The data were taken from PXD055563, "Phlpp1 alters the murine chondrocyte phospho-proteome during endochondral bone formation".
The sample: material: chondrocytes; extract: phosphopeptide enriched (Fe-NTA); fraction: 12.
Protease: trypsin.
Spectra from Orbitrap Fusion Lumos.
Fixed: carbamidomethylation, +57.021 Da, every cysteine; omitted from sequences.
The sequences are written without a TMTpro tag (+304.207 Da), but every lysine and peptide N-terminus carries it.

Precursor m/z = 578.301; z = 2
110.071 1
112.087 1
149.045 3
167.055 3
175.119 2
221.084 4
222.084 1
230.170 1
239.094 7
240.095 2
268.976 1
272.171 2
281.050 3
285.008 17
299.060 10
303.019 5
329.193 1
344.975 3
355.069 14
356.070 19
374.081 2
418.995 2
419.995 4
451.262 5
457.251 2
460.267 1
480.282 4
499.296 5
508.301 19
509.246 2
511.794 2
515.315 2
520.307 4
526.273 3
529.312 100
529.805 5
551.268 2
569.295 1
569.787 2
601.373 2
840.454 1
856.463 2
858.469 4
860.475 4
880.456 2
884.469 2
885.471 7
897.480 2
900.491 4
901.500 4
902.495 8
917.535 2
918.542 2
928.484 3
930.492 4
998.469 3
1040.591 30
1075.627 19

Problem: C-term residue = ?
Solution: R, that is, arginine.

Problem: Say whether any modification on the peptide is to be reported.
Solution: Yes, this peptide carries phosphorylation on S3.

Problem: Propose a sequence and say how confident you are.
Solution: ARS[+79.9663]QGPR
Probability: 99%

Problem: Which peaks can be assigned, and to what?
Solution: 112.087 immonium R-NH3 | 175.119 y_1 | 272.171 y_2 | 329.193 y_3 | 457.251 y_4 | 526.273 y_5-H3PO4 | 529.312 precursor-H3PO4++ | 569.295 precursor-H2O++ | 569.787 precursor-NH3++ | 601.373 b_3-H3PO4

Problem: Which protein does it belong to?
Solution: Centrosomal protein of 170 kDa protein B (Cep170b, Q80U49), residues 1281 to 1287.

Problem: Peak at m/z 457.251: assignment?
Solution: The ion y_4 accounts for m/z 457.251: the last 4 residues (QGPR), charge 1+.

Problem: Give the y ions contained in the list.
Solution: y1, y2, y3 and y4.

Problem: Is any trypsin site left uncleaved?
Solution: No cut occurred after R2, so the count is 1.